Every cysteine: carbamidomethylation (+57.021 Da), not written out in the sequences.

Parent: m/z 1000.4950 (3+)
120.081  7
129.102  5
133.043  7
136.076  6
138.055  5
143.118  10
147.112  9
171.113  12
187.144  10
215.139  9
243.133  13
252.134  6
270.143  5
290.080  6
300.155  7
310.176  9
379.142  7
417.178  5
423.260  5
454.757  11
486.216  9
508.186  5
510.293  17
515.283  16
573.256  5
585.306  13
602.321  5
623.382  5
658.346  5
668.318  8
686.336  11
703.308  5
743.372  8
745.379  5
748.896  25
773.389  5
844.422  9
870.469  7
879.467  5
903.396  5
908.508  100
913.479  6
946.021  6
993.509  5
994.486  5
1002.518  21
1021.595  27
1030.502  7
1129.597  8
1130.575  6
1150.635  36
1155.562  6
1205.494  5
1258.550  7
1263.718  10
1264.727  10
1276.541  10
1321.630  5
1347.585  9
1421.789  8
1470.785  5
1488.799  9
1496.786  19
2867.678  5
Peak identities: [(129.102, "y1-H2O"), (133.043, "immonium C(cam)"), (136.076, "immonium Y"), (143.118, "a2"), (147.112, "y1"), (171.113, "b2"), (187.144, "TL-CO internal"), (215.139, "TL internal"), (243.133, "LE internal"), (300.155, "b3"), (310.176, "y2"), (423.260, "y3"), (454.757, "y8++"), (486.216, "b5"), (510.293, "y4"), (573.256, "b6"), (623.382, "y5"), (668.318, "b7-H2O"), (686.336, "b7"), (903.396, "b9"), (908.508, "y8"), (994.486, "precursor-H2O+++"), (1021.595, "y9"), (1150.635, "y10"), (1258.550, "b14-H2O"), (1263.718, "y11"), (1264.727, "y11 isotope"), (1276.541, "b14"), (1347.585, "b15"), (1421.789, "y13")]
Assignment: GLEGESLGCSGSAAAGSSGTLELPSTLSLYK
ID confidence: near certain, 99%
Theoretical neutral mass: 2998.4441 Da | Precursor mass error: +6.3 ppm | Intensity explained: 60% | Bonds covered: 18 of 30 | Species: Homo sapiens | Neutral mass: 2998.463 Da

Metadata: The sample was sourced from Homo sapiens. Experimental condition: material: prostate tissue (FFPE radical prostatectomy); extract: whole cell protein extract, SAX fractionated; method: Super-SILAC spike-in reference, Q Exactive. The peptides result from digestion with trypsin. Dissociation method: HCD.